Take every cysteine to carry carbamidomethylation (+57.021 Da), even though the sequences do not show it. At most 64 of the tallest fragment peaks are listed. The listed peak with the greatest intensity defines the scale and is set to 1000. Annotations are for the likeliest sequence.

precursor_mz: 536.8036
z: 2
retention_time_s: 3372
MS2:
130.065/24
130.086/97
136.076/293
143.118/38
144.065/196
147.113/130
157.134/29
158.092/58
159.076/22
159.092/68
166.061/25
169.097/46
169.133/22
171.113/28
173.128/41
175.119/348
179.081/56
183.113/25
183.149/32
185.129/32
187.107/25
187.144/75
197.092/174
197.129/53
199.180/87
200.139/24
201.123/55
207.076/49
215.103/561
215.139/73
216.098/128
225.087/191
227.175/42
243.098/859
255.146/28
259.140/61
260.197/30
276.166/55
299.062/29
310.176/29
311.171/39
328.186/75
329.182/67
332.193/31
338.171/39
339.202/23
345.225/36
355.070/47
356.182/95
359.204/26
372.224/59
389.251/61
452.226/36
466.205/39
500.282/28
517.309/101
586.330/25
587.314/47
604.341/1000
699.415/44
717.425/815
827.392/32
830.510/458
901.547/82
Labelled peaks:
604.341	y_5
243.098	b_2
717.425	y_6
215.103	a_2
830.510	y_7
175.119	y_1
144.065	a_1
225.087	b_2-H2O
216.098	internal SQ
517.309	y_4
356.182	b_3
199.180	internal LI-CO
901.547	y_8
187.144	internal LT-CO
328.186	a_3
215.139	internal LT
329.182	internal ISQ
259.140	y_2-NH3
389.251	y_3
372.224	y_3-NH3
158.092	y_1-NH3
276.166	y_2
201.123	internal IS
197.129	internal LT-H2O
587.314	y_5-NH3
699.415	y_6-H2O
227.175	internal LI
173.128	internal IS-CO
311.171	internal ISQ-H2O
338.171	b_3-H2O
185.129	internal AL
157.134	internal AL-CO
500.282	y_4-NH3
183.113	internal IS-H2O
586.330	y_5-H2O
Interpretation: (ac)-EALISQLTR
Estimated confidence: 99%
PTMs: acetylation on the N-terminus
Theoretical neutral mass: 1071.5924 Da
Mass error: +0.2 ppm
Intensity explained: 80%
Bond coverage: 8 of 8
Observed mass: 1071.593 Da
Order not fixed by the main ion series: none

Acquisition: Taxonomy: Homo sapiens. Conditions of this sample: clinical group: histologically normal; time: fetal; material: heart; extract: SDS-PAGE gel protein fractionation; method: gel fractionation, LTQ Orbitrap Velos; fraction: 09. Proteins were digested with trypsin. The data were collected using HCD fragmentation.